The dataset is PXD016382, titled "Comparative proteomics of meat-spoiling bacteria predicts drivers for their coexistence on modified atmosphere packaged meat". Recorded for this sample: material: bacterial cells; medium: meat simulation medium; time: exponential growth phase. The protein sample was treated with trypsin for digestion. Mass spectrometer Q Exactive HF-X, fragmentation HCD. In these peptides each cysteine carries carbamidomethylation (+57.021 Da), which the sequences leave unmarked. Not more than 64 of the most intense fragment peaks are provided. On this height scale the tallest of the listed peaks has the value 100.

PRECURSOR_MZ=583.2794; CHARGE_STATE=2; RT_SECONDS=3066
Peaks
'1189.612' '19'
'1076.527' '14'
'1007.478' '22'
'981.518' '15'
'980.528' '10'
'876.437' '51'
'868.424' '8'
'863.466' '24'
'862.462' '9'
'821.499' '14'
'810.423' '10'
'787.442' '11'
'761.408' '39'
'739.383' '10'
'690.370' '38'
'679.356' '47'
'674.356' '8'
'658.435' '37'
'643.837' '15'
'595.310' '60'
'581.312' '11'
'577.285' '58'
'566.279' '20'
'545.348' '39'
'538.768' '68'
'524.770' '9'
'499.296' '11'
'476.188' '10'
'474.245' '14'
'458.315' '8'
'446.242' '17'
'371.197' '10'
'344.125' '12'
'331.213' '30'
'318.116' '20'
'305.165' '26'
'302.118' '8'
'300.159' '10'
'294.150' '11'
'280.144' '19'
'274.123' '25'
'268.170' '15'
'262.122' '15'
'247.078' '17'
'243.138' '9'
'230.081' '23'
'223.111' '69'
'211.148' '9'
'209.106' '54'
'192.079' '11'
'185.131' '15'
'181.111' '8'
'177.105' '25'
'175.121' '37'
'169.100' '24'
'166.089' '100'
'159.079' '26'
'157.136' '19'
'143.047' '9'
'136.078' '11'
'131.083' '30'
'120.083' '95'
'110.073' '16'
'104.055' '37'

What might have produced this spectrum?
{"SAMDAIMDVGR": 0.99}

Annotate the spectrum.
imm. M = 104.055; a2+ = 131.083; b2+ = 159.079; y1+ = 175.121; y5-H2O++ = 280.144; internal DAI = 300.159; internal AMD = 318.116; y3+ = 331.213; y4+ = 446.242; b5+ = 476.188; y5+ = 577.285; y6+ = 690.370; y7+ = 761.408; y8+ = 876.437; y9+ = 1007.478

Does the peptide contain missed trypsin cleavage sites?
Count: 0.